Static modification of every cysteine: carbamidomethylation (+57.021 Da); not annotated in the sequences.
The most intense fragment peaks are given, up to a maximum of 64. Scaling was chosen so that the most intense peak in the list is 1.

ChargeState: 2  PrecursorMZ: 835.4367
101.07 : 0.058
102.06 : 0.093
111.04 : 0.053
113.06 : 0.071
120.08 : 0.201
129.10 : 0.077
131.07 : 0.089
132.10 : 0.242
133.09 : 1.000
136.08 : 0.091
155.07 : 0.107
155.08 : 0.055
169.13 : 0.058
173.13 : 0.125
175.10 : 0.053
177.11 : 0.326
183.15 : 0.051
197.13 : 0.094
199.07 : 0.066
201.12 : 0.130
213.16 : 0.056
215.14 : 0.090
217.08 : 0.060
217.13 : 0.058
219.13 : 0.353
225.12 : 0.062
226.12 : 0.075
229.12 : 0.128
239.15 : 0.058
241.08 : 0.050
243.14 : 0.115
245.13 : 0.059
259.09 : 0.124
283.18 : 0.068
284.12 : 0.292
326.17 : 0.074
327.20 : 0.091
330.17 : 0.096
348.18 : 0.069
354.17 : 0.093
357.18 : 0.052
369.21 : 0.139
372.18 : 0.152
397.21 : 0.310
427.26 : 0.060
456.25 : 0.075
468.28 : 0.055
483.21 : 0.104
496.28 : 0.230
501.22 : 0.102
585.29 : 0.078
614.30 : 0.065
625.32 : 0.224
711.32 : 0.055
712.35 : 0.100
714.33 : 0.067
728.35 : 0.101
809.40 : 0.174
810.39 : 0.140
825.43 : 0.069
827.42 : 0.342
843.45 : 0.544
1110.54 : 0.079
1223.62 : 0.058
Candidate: ELEELNVPGEIVESL - high, 99%
Theoretical neutral mass: 1668.8458 Da
Precursor error: +7.8 ppm
Matched intensity: 54%
Bond coverage: 11 of 14
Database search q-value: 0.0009
Source protein: Beta-casein (CSN2, P02666)
Residues: 17-31
Neutral mass: 1668.859 Da
Order not fixed by the main ion series: E1-L2, P8-E10
Fragment matches:
- 843.45: y8
- 219.13: y2
- 827.42: b7
- 397.21: internal PGEI
- 284.12: internal PGE
- 132.10: y1
- 496.28: internal PGEIV
- 625.32: internal PGEIVE
- 809.40: b7-18
- 372.18: b3
- 810.39: b7-17
- 201.12: y2-18
- 243.14: b2
- 483.21: b4-18
- 501.22: b4
- 728.35: b6
- 330.17: y3-18
- 354.17: b3-18
- 102.06: a1
- 327.20: internal LNV
- 215.14: a2
- 1110.54: b10
- 456.25: internal ELNV
- 825.43: y8-18
- 348.18: y3
- 614.30: b5
- 225.12: b2-18
- 1223.62: b11
- 711.32: b6-17
- 357.18: internal ELN

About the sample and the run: In terms of species, the sample is from Homo sapiens. The study asks how oncogenic NRAS Q61 mutants are stabilised in melanoma and identifies CK1δ and the deubiquitinase USP46 as regulators. Tandem affinity purification coupled to mass spectrometry was used to find interactors of FLAG-S-tagged NRAS Q61R and USP46, compared with an empty vector control, in melanoma cells. Sample conditions: strain: SK-MEL-103; material: cells; treatment: bait: empty vector (FLAG-S); extract: tandem affinity purification (anti-FLAG then S-protein). Proteins were proteolysed with trypsin. Acquired on Q Exactive with HCD.